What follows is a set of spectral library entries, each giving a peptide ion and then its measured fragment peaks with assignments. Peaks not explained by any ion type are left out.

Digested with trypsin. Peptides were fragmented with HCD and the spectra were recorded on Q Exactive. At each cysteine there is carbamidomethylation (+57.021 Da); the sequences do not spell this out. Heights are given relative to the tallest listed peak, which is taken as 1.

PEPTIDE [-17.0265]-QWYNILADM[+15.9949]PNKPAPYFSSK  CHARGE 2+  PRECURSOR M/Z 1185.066
(200.139 0.10) [NI-CO internal] (212.103 0.08) [PN internal]
(228.134 0.06) [NI internal] (233.128 0.08) [PY-CO internal]
(234.144 0.14) [y2] (250.118 0.06) [YN-CO internal]
(261.123 0.10) [PY internal] (270.123 0.04) [a2]
(278.113 0.75) [YN internal] (298.118 0.09) [b2]
(300.155 0.05) [LAD internal] (321.176 0.27) [y3]
(340.197 0.20) [PNK internal] (391.197 0.05) [YNI internal]
(408.191 0.07) [PYF internal] (433.186 0.12) [a3]
(447.190 0.06) [LADM[+15.9949] internal] (461.181 0.35) [b3]
(468.244 0.20) [y4] (508.287 0.12) [PNKPA internal]
(547.229 0.18) [a4] (575.224 0.69) [b4]
(659.841 0.04) [y12-CH4SO++] (660.310 0.24) [a5]
(688.307 1.00) [b5] (691.842 0.06) [y12++]
(692.342 0.07) [y12++ M+1] (728.360 0.48) [y6]
(799.399 0.06) [y7] (801.392 0.13) [b6]
(896.450 0.58) [y8] (1024.545 0.10) [y9]
(1153.067 0.12) [precursor-CH4SO++] (1153.569 0.26) [precursor-CH4SO++ M+1]
(1218.623 0.04) [y11-NH3] (1235.640 0.35) [y11]
(1318.679 0.15) [y12-CH4SO] (1319.682 0.16) [y12-CH4SO M+1]
(1382.674 0.09) [y12] (1433.704 0.12) [y13-CH4SO]
(1434.708 0.12) [y13-CH4SO M+1] (1497.700 0.06) [y13]
(1498.705 0.09) [y13 M+1] (1504.742 0.19) [y14-CH4SO]
(1505.744 0.23) [y14-CH4SO M+1] (1568.740 0.14) [y14]
(1569.742 0.16) [y14 M+1] (1617.827 0.13) [y15-CH4SO]
(1618.828 0.19) [y15-CH4SO M+1] (1681.826 0.10) [y15]
(1682.823 0.13) [y15 M+1]
P(correct): 0.99

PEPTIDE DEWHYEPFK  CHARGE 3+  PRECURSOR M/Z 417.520
(88.040 0.67) [a1] (102.055 0.68) [E immonium]
(110.071 0.68) [H immonium] (120.081 0.57) [F immonium]
(129.102 0.84) [y1-H2O] (130.086 0.59) [y1-NH3]
(136.075 0.64) [Y immonium] (147.112 0.89) [y1]
(159.091 0.58) [W immonium] (196.120 0.18) [y3++]
(217.081 1.00) [a2] (217.133 0.40) [PF-CO internal]
(227.066 0.08) [b2-H2O] (245.076 0.15) [b2]
(245.128 0.23) [PF internal] (273.134 0.06) [HY-CO internal]
(293.113 0.07) [YE internal] (294.180 0.49) [y2]
(301.129 0.15) [HY internal] (324.145 0.37) [WH internal]
(391.233 0.82) [y3] (410.702 0.46) [y6++]
(412.160 0.13) [HYE-H2O internal] (430.171 0.14) [HYE internal]
(487.207 0.07) [WHY internal] (495.229 0.25) [y7-NH3++]
(502.266 0.19) [y4-H2O] (503.742 0.12) [y7++]
(520.277 0.07) [y4] (559.258 0.09) [y8-H2O++]
(616.252 0.10) [EWHY internal] (683.338 0.26) [y5]
(820.397 0.13) [y6]
P(correct): 0.99